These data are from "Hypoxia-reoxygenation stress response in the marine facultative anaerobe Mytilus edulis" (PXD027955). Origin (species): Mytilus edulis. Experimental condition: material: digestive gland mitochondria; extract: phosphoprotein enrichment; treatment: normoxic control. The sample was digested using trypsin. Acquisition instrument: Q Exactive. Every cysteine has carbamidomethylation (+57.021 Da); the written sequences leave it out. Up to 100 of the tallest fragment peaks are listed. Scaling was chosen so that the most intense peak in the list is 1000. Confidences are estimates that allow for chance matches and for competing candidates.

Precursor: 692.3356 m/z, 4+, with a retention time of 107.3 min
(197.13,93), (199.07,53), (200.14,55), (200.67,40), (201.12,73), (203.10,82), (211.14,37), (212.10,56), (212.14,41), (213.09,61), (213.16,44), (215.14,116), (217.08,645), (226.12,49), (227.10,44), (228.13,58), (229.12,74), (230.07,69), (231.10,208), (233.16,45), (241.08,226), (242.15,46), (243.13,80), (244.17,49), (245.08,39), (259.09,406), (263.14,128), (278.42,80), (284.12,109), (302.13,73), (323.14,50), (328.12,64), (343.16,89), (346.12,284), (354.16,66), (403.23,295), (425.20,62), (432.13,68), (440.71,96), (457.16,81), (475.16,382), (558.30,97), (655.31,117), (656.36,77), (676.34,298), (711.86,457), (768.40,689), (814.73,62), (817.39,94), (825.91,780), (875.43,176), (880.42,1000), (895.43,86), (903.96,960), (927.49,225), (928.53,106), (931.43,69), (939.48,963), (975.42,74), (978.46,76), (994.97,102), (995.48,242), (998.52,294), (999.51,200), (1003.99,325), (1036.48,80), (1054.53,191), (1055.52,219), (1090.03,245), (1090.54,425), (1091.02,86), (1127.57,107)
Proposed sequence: SEEEIATEAGVDLASLRDPQHDLDR
Certainty: 0.99
Chemical formula: C114H184N34O46; Calculated mass: 2765.3104 Da; Mass error: +1.0 ppm; Share of listed intensity explained: 78%; Bond coverage: 16 of 24; Protein: Cytochrome b-c1 complex subunit Rieske, mitochondrial (MEDL_60167, A0A8S3V1V5); Taxon: Mytilus edulis; Order not shown by the fragments: S1-E2, S15-D18, P19-Q20, H21-D22, L23-R25
Assignments:
b2-H2O+ 199.07
internal-SL 201.12
internal-TE-CO 203.10
internal-DP 213.09
internal-EI-CO 215.14
b2+ 217.08
internal-PQ 226.12
internal-AGV 228.13
internal-DL 229.12
internal-TE 231.10
internal-EE-H2O 241.08
internal-EI 243.13
internal-EE 259.09
internal-ATE-H2O 284.12
internal-ATE 302.13
b3-H2O+ 328.12
internal-AGVD 343.16
b3+ 346.12
y3+ 403.23
y7++ 440.71
b4-H2O+ 457.16
b4+ 475.16
y5+ 655.31
y11++ 676.34
y12++ 711.86
y13++ 768.40
y14-NH3++ 817.39
y14++ 825.91
y15++ 875.43
y7+ 880.42
y16-NH3++ 895.43
y16++ 903.96
y17++ 939.48
y18-NH3++ 995.48
y18++ 1003.99
y19++ 1054.53
y20++ 1090.03
y20++ M+1 1090.54